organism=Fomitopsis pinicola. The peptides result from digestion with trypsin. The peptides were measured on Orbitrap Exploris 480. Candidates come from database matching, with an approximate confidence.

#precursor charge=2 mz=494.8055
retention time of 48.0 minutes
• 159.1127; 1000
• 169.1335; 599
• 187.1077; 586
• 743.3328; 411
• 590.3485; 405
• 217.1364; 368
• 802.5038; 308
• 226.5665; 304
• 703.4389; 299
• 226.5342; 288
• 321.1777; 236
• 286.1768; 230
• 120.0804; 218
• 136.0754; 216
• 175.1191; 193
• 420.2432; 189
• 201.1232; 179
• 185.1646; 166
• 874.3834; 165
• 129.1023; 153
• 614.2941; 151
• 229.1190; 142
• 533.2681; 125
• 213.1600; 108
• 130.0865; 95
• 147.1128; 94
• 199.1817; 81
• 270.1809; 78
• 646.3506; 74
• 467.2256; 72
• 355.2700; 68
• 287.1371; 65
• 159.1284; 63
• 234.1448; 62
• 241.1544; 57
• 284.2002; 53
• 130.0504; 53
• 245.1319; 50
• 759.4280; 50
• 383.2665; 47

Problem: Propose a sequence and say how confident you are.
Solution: SVVLGIVSSK, probability 99%

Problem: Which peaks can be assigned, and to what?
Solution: {"147.1128": "y1", "234.1448": "y2", "321.1777": "y3", "420.2432": "y4", "590.3485": "y6", "703.4389": "y7", "802.5038": "y8", "187.1077": "b2", "286.1768": "b3", "129.1023": "y1-H2O", "130.0865": "y1-NH3", "159.1127": "a2", "185.1646": "VL-CO internal", "213.1600": "VL internal", "270.1809": "VLG internal", "383.2665": "VLGI internal"}

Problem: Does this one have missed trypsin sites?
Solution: None were missed.

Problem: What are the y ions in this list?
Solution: y1, y2, y3, y4, y6, y7 and y8.